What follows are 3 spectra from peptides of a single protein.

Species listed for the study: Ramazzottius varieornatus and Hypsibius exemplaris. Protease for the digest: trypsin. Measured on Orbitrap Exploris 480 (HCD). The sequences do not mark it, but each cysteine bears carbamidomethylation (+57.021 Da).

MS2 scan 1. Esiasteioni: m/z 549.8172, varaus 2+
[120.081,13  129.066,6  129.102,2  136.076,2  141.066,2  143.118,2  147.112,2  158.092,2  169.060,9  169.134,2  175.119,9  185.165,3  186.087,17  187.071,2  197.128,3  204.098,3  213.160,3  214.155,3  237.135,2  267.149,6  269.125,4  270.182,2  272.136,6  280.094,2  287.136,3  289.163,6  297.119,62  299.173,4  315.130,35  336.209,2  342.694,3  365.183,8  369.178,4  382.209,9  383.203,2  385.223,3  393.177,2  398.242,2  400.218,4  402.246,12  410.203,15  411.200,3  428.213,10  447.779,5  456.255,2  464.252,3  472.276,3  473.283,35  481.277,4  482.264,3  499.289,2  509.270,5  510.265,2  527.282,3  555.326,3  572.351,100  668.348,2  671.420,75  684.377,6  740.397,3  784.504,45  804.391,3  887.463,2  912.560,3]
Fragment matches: 175.119 y1; 289.163 y2; 402.246 y3; 473.283 y4; 572.351 y5; 671.420 y6; 784.504 y7; 912.560 y8; 187.071 b2; 315.130 b3; 428.213 b4; 527.282 b5; 158.092 y1-17; 272.136 y2-17; 385.223 y3-17; 456.255 y4-17; 555.326 y5-17; 169.060 b2-18; 297.119 b3-18; 410.203 b4-18; 509.270 b5-18; 287.136 a3; 400.218 a4; 499.289 a5; 185.165 int(LV-28); 186.087 int(GQ); 213.160 int(LV); 270.182 int(VVA); 299.173 int(GQL); 398.242 int(GQLV)
Hits:
1. EGQLVVALNR [confident]

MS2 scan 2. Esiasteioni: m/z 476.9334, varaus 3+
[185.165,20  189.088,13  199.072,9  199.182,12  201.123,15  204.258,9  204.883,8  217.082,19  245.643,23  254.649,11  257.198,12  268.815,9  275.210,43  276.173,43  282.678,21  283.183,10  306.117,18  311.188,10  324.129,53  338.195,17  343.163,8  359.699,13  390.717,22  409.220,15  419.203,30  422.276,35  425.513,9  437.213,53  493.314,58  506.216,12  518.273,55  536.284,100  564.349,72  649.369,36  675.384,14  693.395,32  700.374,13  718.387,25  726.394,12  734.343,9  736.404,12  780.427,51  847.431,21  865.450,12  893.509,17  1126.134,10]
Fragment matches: 275.210 y2; 422.276 y3; 493.314 y4; 564.349 y5; 282.678 y5^2+; 693.395 y6; 780.427 y7; 390.717 y7^2+; 893.509 y8; 324.129 b3; 437.213 b4; 536.284 b5; 649.369 b6; 736.404 b7; 865.450 b8; 257.198 y2-18; 675.384 y6-18; 338.195 y6-18^2+; 306.117 b3-18; 419.203 b4-18; 518.273 b5-18; 718.387 b7-18; 359.699 b7-18^2+; 847.431 b8-18; 409.220 a4; 189.088 int(SE-28); 199.072 int(SE-18); 201.123 int(LS); 217.082 int(SE); 276.173 int(FK)
Hits:
1. EGHIVLSEAAFKK [confident]

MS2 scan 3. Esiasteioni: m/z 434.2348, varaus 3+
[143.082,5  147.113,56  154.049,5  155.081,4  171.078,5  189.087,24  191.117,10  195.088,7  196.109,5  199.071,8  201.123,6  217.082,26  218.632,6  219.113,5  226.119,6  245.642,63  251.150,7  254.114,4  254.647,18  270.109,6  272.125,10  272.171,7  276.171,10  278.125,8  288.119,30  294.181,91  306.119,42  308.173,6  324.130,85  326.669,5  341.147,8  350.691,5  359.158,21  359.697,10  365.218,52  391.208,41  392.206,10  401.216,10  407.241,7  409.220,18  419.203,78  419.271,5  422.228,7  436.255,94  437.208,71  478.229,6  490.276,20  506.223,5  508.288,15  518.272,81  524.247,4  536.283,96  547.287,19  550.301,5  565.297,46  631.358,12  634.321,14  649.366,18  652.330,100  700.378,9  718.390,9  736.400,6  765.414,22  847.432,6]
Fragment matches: 147.113 y1; 294.181 y2; 365.218 y3; 436.255 y4; 218.632 y4^2+; 565.297 y5; 652.330 y6; 326.669 y6^2+; 765.414 y7; 324.130 b3; 219.113 b4^2+; 536.283 b5; 649.366 b6; 736.400 b7; 276.171 y2-18; 547.287 y5-18; 634.321 y6-18; 306.119 b3-18; 419.203 b4-18; 518.272 b5-18; 631.358 b6-18; 718.390 b7-18; 359.697 b7-18^2+; 847.432 b8-18; 508.288 a5; 143.082 int(AA); 189.087 int(SE-28); 195.088 int(GH); 199.071 int(SE-18); 201.123 int(LS); 217.082 int(SE); 251.150 int(HI); 254.114 int(EAA-18); 270.109 int(SEA-18); 272.125 int(EAA); 288.119 int(SEA); 308.173 int(GHI); 359.158 int(SEAA); 407.241 int(GHIV)
Hits:
1. EGHIVLSEAAFK [confident]

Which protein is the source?
Expansin-like EG45 domain-containing protein (RvY_02615-1, A0A1D1UP28, Ramazzottius varieornatus).

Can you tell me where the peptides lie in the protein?
EGQLVVALNR (54-63), EGHIVLSEAAFK (105-116), EGHIVLSEAAFKK (105-117).

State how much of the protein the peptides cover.
Coverage 17% (23/135 residues).